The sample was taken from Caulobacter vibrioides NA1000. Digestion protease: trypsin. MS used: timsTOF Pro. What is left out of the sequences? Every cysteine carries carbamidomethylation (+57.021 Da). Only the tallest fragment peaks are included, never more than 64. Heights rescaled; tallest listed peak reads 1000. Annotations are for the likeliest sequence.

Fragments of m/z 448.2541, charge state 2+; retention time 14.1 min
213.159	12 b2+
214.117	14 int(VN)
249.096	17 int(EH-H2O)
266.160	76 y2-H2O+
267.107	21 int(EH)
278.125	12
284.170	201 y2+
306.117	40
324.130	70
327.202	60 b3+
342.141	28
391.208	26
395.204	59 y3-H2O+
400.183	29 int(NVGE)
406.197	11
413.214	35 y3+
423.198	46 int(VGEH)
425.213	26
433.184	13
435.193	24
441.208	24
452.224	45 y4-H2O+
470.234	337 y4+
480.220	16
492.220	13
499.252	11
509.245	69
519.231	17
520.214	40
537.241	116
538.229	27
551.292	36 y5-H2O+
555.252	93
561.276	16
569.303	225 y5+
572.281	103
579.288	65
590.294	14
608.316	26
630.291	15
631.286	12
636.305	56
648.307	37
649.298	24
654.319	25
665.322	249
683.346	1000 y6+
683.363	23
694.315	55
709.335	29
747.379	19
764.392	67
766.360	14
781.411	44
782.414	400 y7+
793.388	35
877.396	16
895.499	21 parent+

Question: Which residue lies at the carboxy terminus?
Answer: Lysine, K.

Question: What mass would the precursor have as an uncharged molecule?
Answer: Result 894.494 Da; calc: (m/z − 1.00728) × 2.

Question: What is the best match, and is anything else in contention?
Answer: IVNVGEHK
Reliability: 0.99
Likely interfering peptide: EGHFYSR (2+), giving 324.130 = b3+ | 425.213 = y3+ | 572.281 = y4+ | 709.335 = y5+ | 766.360 = y6+